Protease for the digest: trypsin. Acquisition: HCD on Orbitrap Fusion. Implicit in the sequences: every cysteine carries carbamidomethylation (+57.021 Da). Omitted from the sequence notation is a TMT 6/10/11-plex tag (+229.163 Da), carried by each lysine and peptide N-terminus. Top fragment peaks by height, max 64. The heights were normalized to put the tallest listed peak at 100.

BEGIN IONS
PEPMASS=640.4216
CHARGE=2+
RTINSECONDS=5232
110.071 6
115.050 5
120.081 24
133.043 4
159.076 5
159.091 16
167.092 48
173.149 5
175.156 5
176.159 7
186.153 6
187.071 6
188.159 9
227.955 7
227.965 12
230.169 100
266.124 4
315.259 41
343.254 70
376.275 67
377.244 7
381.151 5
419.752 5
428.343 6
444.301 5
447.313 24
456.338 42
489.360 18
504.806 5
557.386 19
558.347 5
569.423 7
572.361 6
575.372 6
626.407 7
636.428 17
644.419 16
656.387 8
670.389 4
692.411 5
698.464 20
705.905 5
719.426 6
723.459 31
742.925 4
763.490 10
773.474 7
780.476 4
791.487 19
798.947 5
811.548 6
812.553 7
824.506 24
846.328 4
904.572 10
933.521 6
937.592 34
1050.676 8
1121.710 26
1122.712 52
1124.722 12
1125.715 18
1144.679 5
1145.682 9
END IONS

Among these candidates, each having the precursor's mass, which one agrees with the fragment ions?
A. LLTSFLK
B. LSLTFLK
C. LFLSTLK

Select A (LLTSFLK). Matched b and y ions by option: 12 for A, 8 for B and 6 for C.

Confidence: high
Explained peaks:
imm(F)	120.081
cleaved tag	230.169
a1	315.259
b1	343.254
y1	376.275
a2	428.343
b2	456.338
y2	489.360
b3	557.386
b4-H2O	626.407
y3	636.428
b4	644.419
y4	723.459
a5	763.490
b5-H2O	773.474
b5	791.487
y5	824.506
b6	904.572
y6	937.592